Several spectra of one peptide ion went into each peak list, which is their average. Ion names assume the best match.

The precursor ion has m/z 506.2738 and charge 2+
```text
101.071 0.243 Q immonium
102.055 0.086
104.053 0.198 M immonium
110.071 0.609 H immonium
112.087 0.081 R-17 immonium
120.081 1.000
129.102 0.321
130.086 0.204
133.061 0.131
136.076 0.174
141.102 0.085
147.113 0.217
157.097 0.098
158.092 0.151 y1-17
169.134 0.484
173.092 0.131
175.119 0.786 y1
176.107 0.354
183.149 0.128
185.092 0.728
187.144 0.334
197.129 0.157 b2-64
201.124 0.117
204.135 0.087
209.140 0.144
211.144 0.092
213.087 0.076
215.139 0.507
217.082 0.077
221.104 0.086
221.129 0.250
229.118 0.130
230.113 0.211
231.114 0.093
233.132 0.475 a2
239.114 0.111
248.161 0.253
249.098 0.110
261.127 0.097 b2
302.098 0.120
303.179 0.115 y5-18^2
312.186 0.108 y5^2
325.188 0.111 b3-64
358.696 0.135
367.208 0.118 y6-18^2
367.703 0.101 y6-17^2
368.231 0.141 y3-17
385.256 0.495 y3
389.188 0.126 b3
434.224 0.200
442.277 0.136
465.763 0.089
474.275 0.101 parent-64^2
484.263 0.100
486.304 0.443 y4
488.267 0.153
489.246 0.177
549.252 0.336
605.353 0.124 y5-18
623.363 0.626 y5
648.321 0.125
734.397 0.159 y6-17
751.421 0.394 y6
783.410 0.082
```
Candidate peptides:
1. M[Oxidation]LQHTPIR [0.99]
PTMs: oxidation on M1
Calculated mass: 1010.5331 Da
Protein match: 7alpha-hydroxysteroid dehydrogenase (hdhA, P0AET8)
Species: Escherichia coli
Stretches of unproven order: M1-L2, P6-I7

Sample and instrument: Taxonomy: Escherichia coli. Precursors were fragmented using HCD.